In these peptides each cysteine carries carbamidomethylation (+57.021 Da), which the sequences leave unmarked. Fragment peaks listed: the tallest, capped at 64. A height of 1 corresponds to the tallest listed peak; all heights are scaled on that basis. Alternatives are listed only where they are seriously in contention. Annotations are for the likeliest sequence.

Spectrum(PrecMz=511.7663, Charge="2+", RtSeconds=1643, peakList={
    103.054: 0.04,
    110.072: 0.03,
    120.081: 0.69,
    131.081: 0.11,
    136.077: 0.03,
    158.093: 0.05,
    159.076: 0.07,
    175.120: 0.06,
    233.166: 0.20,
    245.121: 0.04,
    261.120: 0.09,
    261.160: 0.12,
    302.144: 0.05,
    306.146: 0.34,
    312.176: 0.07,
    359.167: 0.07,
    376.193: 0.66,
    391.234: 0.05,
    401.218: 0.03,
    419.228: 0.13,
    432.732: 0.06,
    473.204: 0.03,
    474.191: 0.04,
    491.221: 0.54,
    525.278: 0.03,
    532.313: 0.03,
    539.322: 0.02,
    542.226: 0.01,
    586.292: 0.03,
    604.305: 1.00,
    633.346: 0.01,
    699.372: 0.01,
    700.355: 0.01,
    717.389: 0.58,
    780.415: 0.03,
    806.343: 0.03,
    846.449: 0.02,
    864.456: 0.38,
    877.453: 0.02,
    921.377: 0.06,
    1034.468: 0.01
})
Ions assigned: 175.120 is y1 +R | 376.193 is y4 +GGS | 491.221 is y5 +D | 604.305 is y6 +L | 717.389 is y7 +L | 864.456 is y8 +F | 432.732 is y8^2 | 159.076 is b2 +SA | 306.146 is b3 +F | 419.228 is b4 +L | 532.313 is b5 +L | 158.093 is y1-NH3 | 245.121 is y2-NH3 | 302.144 is y3-NH3 | 359.167 is y4-NH3 | 474.191 is y5-NH3 | 586.292 is y6-H2O | 699.372 is y7-H2O | 700.355 is y7-NH3 | 846.449 is y8-H2O | 401.218 is b4-H2O | 131.081 is a2 | 391.234 is a4 | 233.166 is int. FL-CO | 261.160 is int. FL | 120.081 is Imm-F
Best hit: SAFLLDGGSR, probability 0.99
PTMs: none
Theoretical neutral mass: 1021.5193 Da
Mass error: -1.2 ppm
Share of listed intensity explained: 91%
Bonds covered: 6 of 9
Precursor neutral mass: 1021.518 Da

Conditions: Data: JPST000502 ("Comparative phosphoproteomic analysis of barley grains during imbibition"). Recorded for this sample: organism: Hordeum vulgare; strain: Golden Promise; material: embryo; extract: phosphopeptide enrichment (HAMMOC, titania). Protease for the digest: trypsin. Spectrometer: TripleTOF 5600.